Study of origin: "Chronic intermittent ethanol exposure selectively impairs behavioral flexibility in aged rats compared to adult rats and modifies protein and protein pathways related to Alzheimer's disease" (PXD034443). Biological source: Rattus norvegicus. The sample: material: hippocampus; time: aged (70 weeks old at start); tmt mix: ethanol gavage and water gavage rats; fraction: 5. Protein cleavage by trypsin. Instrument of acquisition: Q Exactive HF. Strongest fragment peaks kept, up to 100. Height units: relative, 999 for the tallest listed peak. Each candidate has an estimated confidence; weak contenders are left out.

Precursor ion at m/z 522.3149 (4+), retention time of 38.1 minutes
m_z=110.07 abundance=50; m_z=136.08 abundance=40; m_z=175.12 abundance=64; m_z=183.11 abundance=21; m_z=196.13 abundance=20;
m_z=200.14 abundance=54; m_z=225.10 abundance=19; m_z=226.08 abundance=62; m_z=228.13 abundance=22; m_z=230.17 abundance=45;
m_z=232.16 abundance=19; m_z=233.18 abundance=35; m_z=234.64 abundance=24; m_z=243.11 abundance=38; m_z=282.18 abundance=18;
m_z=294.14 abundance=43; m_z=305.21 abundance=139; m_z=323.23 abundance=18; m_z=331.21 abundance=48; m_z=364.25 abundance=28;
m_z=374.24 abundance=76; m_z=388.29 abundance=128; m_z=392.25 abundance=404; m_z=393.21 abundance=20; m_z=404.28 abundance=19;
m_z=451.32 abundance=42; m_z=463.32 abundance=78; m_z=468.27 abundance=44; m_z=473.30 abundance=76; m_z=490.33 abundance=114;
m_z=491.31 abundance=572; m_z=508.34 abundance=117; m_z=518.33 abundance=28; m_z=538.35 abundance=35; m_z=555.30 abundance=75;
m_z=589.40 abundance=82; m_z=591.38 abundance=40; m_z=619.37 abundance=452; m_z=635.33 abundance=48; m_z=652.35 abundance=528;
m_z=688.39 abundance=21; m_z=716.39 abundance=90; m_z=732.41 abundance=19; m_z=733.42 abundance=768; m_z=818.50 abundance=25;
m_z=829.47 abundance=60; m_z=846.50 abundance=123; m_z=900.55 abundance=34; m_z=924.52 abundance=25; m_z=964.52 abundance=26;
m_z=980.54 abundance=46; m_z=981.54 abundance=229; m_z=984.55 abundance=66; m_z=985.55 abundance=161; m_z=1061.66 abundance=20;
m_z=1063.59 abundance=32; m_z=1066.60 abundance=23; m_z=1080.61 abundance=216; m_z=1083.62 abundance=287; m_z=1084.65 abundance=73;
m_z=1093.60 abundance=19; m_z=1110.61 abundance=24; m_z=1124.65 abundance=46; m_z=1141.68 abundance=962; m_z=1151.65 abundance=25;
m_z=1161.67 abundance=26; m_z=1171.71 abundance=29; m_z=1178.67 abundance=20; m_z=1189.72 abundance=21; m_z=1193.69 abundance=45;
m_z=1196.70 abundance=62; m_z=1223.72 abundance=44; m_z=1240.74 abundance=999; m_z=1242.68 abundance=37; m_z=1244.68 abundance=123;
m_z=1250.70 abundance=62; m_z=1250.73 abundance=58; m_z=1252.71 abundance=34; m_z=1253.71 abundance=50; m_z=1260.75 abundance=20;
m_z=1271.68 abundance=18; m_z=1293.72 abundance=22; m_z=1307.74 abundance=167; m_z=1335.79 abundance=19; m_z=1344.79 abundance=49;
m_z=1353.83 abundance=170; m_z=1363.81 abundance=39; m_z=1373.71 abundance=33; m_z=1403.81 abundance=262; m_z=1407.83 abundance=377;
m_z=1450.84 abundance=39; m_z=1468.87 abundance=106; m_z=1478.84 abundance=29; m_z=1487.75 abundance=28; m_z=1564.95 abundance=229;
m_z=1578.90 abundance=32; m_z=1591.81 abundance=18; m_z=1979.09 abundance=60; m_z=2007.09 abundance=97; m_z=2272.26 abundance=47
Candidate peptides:
  (+304.21)-SVQNLVGK(+304.21)PSHGVR (prob. 99%)
Explained intensity: 60%
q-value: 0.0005
Measured neutral mass: 2085.230 Da
Marked peaks: 1240.74 = y9, 1141.68 = y8, 733.42 = b4, 491.31 = b2, 652.35 = y6, 619.37 = b3, 392.25 = b1, 1353.83 = y10, 305.21 = tag ion, 846.50 = b5, 490.33 = int(GK(+304.21)), 716.39 = b4-NH3, 589.40 = int(VGK(+304.21)), 463.32 = a2, 473.30 = b2-H2O, 555.30 = y5, 1084.65 = y7, 175.12 = y1, 829.47 = b5-NH3, 200.14 = int(VQ-CO), 110.07 = imm. H, 331.21 = y3, 635.33 = y6-NH3, 1124.65 = y8-NH3, 468.27 = y4, 1223.72 = y9-NH3, 591.38 = a3, 1450.84 = y11-NH3, 243.11 = int(QN), 1578.90 = y12-NH3, 364.25 = a1, 818.50 = a5, 234.64 = y4++, 228.13 = int(VQ), 225.10 = int(SH)